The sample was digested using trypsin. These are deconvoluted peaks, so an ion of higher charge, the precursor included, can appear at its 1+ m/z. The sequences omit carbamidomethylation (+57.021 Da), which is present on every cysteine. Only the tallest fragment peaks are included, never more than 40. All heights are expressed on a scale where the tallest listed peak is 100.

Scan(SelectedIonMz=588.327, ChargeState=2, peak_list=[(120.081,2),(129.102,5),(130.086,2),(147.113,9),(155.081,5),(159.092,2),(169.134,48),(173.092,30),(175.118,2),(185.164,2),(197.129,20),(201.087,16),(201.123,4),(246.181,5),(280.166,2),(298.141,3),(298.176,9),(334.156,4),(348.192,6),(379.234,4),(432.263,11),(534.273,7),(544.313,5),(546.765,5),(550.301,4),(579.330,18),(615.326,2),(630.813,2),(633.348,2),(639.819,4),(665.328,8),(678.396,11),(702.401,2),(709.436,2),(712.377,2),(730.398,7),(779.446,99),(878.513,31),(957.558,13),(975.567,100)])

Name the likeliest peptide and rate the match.
AEPVTVFWVK
Certainty: secure
Other contenders: none

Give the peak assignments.
975.567 = y8, 779.446 = y6, 169.134 = internal PV-CO, 878.513 = y7, 173.092 = a2, 197.129 = internal PV, 579.330 = y4, 201.087 = b2, 957.558 = y8-H2O, 678.396 = y5, 432.263 = y3, 147.113 = y1, 298.176 = internal PVT, 730.398 = internal PVTVFW, 534.273 = internal TVFW, 348.192 = internal TVF, 246.181 = y2, 544.313 = internal PVTVF, 129.102 = y1-H2O, 201.123 = internal VT, 334.156 = internal FW, 298.141 = b3, 130.086 = y1-NH3, 159.092 = immonium W, 280.166 = internal PVT-H2O, 120.081 = immonium F

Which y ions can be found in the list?
y1, y2, y3, y4, y5, y6, y7 and y8.

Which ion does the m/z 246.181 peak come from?
The peak at m/z 246.181 comes from y2, that is, the last 2 residues (VK), charge 1+.